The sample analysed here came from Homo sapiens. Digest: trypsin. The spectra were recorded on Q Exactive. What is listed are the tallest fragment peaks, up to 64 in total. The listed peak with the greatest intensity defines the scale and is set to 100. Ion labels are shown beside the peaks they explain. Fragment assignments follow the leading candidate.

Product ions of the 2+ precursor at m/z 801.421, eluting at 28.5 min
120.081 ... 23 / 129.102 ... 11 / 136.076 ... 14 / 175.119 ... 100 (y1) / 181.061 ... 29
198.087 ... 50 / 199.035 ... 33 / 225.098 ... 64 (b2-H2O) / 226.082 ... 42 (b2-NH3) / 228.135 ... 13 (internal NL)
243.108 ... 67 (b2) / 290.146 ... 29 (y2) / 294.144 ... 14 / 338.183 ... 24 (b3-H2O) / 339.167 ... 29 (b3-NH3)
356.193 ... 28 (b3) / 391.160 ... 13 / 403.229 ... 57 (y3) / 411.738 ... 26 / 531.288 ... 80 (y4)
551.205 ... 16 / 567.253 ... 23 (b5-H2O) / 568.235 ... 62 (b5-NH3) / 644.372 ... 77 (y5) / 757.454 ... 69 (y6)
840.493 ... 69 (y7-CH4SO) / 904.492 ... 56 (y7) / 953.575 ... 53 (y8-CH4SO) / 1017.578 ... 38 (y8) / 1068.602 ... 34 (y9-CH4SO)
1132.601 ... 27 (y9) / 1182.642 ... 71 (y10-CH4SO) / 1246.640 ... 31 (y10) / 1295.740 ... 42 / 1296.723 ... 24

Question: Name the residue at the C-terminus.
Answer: The residue is arginine (R).

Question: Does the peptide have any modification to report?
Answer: Yes, modified as follows: oxidation on M7.

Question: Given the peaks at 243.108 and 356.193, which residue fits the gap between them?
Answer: The gap equals 113.085 and corresponds to leucine or isoleucine (L/I), which has a residue mass of 113.084.

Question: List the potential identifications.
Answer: QNLNDLM(ox)LLQLDR (firm, 99%)

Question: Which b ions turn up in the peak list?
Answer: b2 and b3.